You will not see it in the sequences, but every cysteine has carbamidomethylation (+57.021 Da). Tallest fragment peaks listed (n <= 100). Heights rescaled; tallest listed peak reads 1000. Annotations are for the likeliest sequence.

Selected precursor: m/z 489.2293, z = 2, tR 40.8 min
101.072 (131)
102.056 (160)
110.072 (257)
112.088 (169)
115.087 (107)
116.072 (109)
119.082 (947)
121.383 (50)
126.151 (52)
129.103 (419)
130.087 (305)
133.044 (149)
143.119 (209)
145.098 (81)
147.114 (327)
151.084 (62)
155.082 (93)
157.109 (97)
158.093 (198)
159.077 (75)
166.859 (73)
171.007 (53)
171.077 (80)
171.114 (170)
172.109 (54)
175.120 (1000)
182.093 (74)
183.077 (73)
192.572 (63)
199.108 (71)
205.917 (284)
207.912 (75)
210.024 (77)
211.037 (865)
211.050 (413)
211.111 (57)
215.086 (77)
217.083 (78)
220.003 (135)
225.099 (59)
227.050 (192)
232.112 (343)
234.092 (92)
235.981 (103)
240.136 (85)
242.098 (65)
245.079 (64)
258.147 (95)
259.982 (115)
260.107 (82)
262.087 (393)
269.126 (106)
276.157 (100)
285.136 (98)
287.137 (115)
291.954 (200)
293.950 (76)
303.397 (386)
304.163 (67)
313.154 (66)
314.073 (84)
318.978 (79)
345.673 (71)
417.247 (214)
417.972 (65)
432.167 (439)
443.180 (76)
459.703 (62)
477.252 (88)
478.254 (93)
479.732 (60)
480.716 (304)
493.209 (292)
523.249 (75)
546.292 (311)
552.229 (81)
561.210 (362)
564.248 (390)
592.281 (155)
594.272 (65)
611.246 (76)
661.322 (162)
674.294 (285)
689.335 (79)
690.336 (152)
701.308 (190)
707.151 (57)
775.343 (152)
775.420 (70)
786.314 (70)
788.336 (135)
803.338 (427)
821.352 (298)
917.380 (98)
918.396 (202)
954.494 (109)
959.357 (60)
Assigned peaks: 102.06 is imm E; 112.09 is imm R-NH3; 133.04 is imm C(cam); 157.11 is y(1)-H2O; 158.09 is y(1)-NH3; 175.12 is y(1); 287.14 is y(2)-NH3; 304.16 is y(2); 417.25 is y(3); 432.17 is b(3); 480.72 is p-NH3^2+; 546.29 is y(4); 561.21 is b(4); 661.32 is y(5); 674.29 is b(5); 775.34 is a(6); 786.31 is b(6)-NH3; 803.34 is b(6); 821.35 is y(6)
Interpretation: RCDELER
Confidence: 99%
Modified residues: only the fixed ones | Chemical formula: C37H64N14O15S | Backbone bonds with an ion: 6 of 6

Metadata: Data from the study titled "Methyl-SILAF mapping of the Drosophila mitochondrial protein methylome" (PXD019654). The sample was sourced from Drosophila melanogaster. The sample was digested using trypsin. How were the ions fragmented? By HCD.